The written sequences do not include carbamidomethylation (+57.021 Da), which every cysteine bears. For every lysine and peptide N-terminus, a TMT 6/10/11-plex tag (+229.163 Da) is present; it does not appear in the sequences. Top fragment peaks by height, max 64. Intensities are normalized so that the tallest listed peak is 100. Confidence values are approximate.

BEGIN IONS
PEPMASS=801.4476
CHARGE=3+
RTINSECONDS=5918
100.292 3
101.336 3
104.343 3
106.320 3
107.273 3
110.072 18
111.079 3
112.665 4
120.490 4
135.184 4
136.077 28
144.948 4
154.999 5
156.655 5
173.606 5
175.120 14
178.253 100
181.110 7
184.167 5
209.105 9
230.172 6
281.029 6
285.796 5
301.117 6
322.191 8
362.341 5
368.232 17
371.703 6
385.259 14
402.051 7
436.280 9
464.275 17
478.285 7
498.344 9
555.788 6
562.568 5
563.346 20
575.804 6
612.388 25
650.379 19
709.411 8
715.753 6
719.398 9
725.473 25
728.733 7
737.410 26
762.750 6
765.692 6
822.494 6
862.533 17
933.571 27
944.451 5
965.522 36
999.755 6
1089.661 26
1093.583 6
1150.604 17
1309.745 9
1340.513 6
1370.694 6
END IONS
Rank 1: AYVSSLDQGYGVAHINIPLR
Estimated confidence: very strong, 99%
Alternatives: nothing close
PTMs: only the fixed ones
Formula: C106[13C]4H173N28[15N]O31
Theoretical neutral mass: 2401.2957 Da
Mass error: +10.5 ppm
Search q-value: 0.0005
Protein: 2-succinyl-5-enolpyruvyl-6-hydroxy-3-cyclohexene-1-carboxylate synthase (menD, B8FTY8)
Location: 149-168
Taxon: Desulfitobacterium hafniense
Order not shown by the fragments: A1-Y2, L6-D7, P18-L19
Labelled peaks:
- 110.072: Imm-H
- 136.077: Imm-Y
- 175.120: y1
- 181.110: int AH-CO
- 209.105: int AH
- 230.172: intact tag
- 301.117: int DQG
- 322.191: int AHI
- 368.232: y3-NH3
- 385.259: y3
- 436.280: a2
- 464.275: b2
- 478.285: int HINI
- 498.344: y4
- 563.346: b3
- 612.388: y5
- 650.379: b4
- 709.411: a5
- 725.473: y6
- 737.410: b5
- 862.533: y7
- 933.571: y8
- 965.522: b7
- 1089.661: y10
- 1093.583: b8
- 1150.604: b9
- 1309.745: y12
- 1370.694: b11

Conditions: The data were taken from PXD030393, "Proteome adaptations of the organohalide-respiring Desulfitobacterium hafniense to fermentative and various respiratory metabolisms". The sample material stems from Desulfitobacterium hafniense DCB-2. Peptides were generated by digestion with trypsin. The measurements used Orbitrap Fusion Lumos as the mass spectrometer and HCD for fragmentation.